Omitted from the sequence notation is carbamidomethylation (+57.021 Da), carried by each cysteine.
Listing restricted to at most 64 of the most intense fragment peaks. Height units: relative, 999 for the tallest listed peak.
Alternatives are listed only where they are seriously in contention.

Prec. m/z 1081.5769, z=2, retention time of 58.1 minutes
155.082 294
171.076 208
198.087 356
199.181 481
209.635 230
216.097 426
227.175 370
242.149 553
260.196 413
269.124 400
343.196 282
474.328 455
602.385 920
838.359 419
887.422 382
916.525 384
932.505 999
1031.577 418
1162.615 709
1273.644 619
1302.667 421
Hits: {"ILQSASTGEIMVTNDGATILK": 0.90}
Mods: none | Molecular formula: C92H160N24O33S | Theoretical neutral mass: 2161.1300 Da | Explained intensity: 66% | Bonds covered: 7 of 20 | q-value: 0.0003 | Source protein: T-complex protein 1 subunit beta (MMYC01_208940, A0A175VTQ2) | Organism: Madurella mycetomatis | Order not fixed by the main ion series: Q3-I10, T13-D15, G16-A17, T18-I19, L20-K21
Peak labels: int. QS-H2O = 198.087, a(2) = 199.181, int. QS = 216.097, b(2) = 227.175, int. LQ = 242.149, y(2) = 260.196, int. GATI = 343.196, y(4) = 474.328, y(6) = 602.385, y(9) = 932.505, y(10) = 1031.577, y(11) = 1162.615

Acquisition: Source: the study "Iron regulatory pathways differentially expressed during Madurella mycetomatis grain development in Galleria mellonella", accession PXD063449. Species sampled: Madurella mycetomatis. Experimental condition: strain: MM55; material: mycelia; treatment: iron limitation; time: 7 days; medium: iron-deplete yeast nitrogen base with glucose and glutamine, pH 6.5; extract: SDS lysate, FASP tryptic digest. Digestion: trypsin. Spectra were acquired by HCD fragmentation; the instrument was Q Exactive.